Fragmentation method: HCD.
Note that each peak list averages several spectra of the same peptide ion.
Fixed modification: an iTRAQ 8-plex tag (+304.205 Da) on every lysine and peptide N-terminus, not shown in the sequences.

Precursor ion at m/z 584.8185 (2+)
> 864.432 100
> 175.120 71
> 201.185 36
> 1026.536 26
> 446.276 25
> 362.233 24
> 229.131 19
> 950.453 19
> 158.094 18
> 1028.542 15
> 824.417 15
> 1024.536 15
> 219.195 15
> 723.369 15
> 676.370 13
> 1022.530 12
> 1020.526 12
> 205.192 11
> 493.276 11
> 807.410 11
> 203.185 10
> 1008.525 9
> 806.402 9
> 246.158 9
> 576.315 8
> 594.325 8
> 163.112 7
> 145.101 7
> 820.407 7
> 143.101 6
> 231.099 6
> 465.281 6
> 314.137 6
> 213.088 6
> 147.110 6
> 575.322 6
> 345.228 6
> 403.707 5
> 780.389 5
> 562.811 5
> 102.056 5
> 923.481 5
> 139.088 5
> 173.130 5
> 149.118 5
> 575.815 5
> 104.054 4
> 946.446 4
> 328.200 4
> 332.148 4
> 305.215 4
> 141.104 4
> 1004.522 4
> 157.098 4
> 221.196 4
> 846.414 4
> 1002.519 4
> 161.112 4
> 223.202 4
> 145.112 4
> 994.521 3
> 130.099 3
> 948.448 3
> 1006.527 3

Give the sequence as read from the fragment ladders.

The precursor sits at m/z 584.8185 with charge 2+, so the neutral mass is 1167.622 Da.

y-ion series, C-terminus onward, starting at 19.018 (water plus a proton):
y1 175.120: +156.102 = R
y2 246.158: +71.038 = A
y3 345.228: +99.070 = V
y4 446.276: +101.048 = T
y5 575.322: +129.046 = E
y6 676.370: +101.048 = T
y7 807.410: +131.040 = M
Going from the last y ion to the whole peptide (MH+): 361.22 = G with the terminal +304.21

The b-ion series, read from the N-terminus, with a start of 1.007 (one proton):
b1 362.233: +361.226 = G with the terminal +304.21
b2 493.276: +131.043 = M
b3 594.325: +101.049 = T
b4 723.369: +129.044 = E
b5 824.417: +101.048 = T
b6 923.481: +99.064 = V
b7 994.521: +71.040 = A
Subtracting water and the last b ion from MH+: 156.10 = R

Spectrum assigned to GMTETVAR (calc. 1167.622 Da).

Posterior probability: 99%
What each peak is:
* 102.056 = Imm-E
* 104.054 = Imm-M
* 158.094 = y_1-NH3
* 175.120 = y_1
* 213.088 = TE-H2O internal
* 229.131 = y_2-NH3
* 231.099 = TE internal
* 246.158 = y_2
* 305.215 = tag ion
* 314.137 = TET-H2O internal
* 328.200 = y_3-NH3
* 332.148 = TET internal
* 345.228 = y_3
* 362.233 = b_1
* 446.276 = y_4
* 465.281 = a_2
* 493.276 = b_2
* 575.322 = y_5
* 575.815 = precursor-H2O++
* 576.315 = precursor-NH3++
* 594.325 = b_3
* 676.370 = y_6
* 723.369 = b_4
* 806.402 = b_5-H2O
* 807.410 = y_7
* 824.417 = b_5
* 923.481 = b_6
* 994.521 = b_7